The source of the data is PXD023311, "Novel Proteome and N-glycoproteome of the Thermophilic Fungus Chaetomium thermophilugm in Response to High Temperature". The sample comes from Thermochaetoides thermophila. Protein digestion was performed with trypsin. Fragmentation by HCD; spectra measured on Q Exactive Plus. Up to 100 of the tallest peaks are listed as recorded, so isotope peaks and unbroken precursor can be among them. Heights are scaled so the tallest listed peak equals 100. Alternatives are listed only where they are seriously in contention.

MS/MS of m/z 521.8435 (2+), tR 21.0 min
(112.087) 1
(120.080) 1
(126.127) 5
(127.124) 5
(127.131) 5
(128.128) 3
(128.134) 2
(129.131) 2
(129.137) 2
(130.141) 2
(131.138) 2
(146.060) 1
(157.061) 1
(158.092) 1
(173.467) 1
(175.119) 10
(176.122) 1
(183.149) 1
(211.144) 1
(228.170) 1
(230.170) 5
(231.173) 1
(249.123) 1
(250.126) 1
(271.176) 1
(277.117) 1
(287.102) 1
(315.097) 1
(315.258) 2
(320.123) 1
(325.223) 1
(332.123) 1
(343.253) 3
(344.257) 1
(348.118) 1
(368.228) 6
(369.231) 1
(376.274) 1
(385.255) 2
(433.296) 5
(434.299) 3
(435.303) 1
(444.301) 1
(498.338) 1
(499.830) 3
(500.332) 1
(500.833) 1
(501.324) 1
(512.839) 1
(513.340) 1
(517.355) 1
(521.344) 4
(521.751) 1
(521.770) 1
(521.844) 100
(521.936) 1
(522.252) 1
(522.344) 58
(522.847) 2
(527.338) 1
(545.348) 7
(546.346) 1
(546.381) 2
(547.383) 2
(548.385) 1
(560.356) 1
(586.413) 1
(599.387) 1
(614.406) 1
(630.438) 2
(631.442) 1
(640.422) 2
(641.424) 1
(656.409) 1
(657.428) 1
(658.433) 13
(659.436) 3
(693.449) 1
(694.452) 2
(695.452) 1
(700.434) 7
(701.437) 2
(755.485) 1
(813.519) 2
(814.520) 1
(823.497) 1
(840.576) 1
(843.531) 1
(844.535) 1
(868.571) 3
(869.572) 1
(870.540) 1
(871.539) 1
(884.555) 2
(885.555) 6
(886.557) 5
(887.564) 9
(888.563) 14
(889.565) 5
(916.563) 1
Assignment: [+229.1629]-ITTIPLR
How sure: 99%
Mods: a TMT 6/10/11-plex tag on the N-terminus
Molecular formula: C45[13C]4H88N11[15N]O12
Monoisotopic mass: 1041.6749 Da
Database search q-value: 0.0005
Neutral mass: 1041.672 Da
Residues whose order the peaks leave open: none
Identified fragments: {"521.844": "p++", "522.344": "p++ iso1", "658.433": "b4", "175.119": "y1", "700.434": "y6", "545.348": "b3", "368.228": "y3-NH3", "230.170": "cleaved tag", "126.127": "tag reporter", "127.131": "tag reporter", "127.124": "tag reporter", "659.436": "b4 iso1", "343.253": "b1", "868.571": "b6", "128.128": "tag reporter", "128.134": "tag reporter", "130.141": "tag reporter", "131.138": "tag reporter", "129.137": "tag reporter", "315.258": "a1", "640.422": "b4-H2O", "701.437": "y6 iso1", "522.847": "p++ iso2", "385.255": "y3", "630.438": "a4", "129.131": "tag reporter", "512.839": "p-H2O++", "211.144": "internal IP", "869.572": "b6 iso1", "599.387": "y5", "527.338": "b3-H2O", "183.149": "internal IP-CO", "444.301": "b2", "755.485": "b5", "369.231": "y3-NH3 iso1", "158.092": "y1-NH3", "840.576": "a6", "271.176": "y2-NH3", "513.340": "p-H2O++ iso1", "498.338": "y4", "641.424": "b4-H2O iso1", "631.442": "a4 iso1", "112.087": "imm(R-NH3)", "344.257": "b1 iso1", "517.355": "a3", "176.122": "y1 iso1", "231.173": "cleaved tag iso1"}